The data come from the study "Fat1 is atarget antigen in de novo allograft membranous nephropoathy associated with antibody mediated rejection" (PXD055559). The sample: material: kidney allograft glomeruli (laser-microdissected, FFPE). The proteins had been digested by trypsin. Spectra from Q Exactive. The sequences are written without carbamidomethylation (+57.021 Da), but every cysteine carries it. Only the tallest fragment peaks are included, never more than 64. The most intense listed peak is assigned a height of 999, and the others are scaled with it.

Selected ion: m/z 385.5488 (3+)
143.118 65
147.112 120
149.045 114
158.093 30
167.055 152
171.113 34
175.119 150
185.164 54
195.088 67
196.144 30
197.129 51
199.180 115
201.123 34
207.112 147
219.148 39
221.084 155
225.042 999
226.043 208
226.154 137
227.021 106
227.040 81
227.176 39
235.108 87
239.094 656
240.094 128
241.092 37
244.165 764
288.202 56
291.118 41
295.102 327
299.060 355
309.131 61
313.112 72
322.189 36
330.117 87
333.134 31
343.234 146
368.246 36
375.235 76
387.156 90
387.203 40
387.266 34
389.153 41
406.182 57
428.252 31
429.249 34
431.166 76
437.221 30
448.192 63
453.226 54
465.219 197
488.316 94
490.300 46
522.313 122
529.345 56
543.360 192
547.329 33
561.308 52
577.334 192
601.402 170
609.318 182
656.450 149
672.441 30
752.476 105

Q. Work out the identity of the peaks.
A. y1+ (147.112) | y2-H2O+ (226.154) | y2+ (244.165) | b3-H2O+ (291.118) | b3+ (309.131) | y3+ (343.234) | a5+ (437.221) | b5-NH3+ (448.192) | b5+ (465.219) | y4+ (490.300) | y5+ (577.334)

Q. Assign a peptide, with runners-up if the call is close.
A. NGHVGISFVPK, 0.99